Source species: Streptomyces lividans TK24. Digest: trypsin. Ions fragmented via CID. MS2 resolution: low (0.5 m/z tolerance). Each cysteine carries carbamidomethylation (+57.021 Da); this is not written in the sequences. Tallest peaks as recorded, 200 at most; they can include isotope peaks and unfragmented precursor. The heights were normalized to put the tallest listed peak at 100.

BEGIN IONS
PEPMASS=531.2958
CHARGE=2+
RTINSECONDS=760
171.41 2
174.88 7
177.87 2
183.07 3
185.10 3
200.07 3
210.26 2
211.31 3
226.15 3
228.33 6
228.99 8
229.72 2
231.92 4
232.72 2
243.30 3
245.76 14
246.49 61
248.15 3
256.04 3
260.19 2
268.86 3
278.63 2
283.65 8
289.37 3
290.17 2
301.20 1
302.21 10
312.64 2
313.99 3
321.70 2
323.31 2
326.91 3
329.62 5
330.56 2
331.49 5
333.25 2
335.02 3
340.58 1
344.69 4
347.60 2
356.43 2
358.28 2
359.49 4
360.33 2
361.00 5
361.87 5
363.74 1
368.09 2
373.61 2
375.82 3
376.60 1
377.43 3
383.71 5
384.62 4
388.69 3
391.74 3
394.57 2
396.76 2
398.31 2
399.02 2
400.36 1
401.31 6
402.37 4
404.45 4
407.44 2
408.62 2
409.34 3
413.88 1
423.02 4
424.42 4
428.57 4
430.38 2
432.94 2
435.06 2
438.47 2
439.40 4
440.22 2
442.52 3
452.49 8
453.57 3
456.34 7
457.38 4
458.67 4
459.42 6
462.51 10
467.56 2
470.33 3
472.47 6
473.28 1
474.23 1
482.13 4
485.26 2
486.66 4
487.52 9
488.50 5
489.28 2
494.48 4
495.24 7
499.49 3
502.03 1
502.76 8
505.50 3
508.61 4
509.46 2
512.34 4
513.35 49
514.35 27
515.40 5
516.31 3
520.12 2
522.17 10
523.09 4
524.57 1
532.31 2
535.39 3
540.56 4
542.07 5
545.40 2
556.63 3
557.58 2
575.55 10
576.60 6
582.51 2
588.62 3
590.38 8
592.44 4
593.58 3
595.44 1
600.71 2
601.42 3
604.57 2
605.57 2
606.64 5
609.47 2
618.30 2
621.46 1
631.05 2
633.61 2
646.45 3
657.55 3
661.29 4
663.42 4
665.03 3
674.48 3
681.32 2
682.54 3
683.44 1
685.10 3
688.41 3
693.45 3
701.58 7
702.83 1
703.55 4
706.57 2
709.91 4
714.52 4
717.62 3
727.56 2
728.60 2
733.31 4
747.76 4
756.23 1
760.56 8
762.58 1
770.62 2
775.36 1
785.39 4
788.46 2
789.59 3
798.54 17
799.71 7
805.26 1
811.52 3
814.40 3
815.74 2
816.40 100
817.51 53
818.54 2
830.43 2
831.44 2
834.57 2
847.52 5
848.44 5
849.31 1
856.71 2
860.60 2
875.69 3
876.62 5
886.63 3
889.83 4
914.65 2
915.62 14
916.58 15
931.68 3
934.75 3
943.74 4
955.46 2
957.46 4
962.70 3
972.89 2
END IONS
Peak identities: 246.49 = y2 +VK, 462.51 = y4 +TD, 575.55 = y5 +L, 703.55 = y6 +K, 760.56 = y7 +G, 962.70 = y9 +SD, 302.21 = b3 +VSD, 487.52 = b5 +GK, 701.58 = b7 +LT, 816.40 = b8 +D, 915.62 = b9 +V, 798.54 = b8-H2O, 522.17 = prec-H2O++, 799.71 = b8-H2O iso1, 817.51 = b8 iso1
Likeliest peptide: VSDGKLTDVK (99%)
Formula: C45H80N12O17
Monoisotopic mass: 1060.5764 Da
Precursor error: +0.6 ppm
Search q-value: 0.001
Protein's organism: Streptomyces lividans
Observed mass: 1060.577 Da
Order not shown by the fragments: S2-D3